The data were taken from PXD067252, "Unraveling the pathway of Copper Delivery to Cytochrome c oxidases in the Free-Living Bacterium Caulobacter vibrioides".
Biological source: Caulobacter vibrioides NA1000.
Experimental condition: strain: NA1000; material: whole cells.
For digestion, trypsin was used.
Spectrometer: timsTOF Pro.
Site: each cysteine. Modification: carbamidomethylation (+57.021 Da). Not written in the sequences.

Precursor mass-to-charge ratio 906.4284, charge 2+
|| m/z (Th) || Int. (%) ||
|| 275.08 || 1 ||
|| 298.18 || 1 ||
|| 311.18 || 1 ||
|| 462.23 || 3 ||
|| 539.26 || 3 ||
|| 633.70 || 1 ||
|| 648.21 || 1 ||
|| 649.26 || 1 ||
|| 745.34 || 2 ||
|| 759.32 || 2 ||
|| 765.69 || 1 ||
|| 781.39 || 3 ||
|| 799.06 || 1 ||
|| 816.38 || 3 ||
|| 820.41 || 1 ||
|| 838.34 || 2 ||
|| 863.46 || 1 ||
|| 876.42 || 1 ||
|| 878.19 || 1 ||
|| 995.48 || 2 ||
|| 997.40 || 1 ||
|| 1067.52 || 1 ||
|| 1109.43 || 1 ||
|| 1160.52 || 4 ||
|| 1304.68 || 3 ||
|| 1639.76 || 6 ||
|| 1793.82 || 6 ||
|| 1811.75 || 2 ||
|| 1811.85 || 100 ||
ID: TAHQTIESQAPADTADR [strong]
PTMs: none
Calculated mass: 1810.8446 Da
Mass error: -1.3 ppm
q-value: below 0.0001
Protein match: Acetolactate synthase (CCNA_02185, A0A0H3CA17)
Residues: 2-18
Species: Caulobacter vibrioides
Assigned peaks:
* 462.23 = y4+
* 539.26 = b5+
* 745.34 = y7+
* 781.39 = b7+
* 816.38 = y8+
* 1067.52 = b10+
* 1160.52 = y11+
* 1639.76 = y15+
* 1811.85 = prec+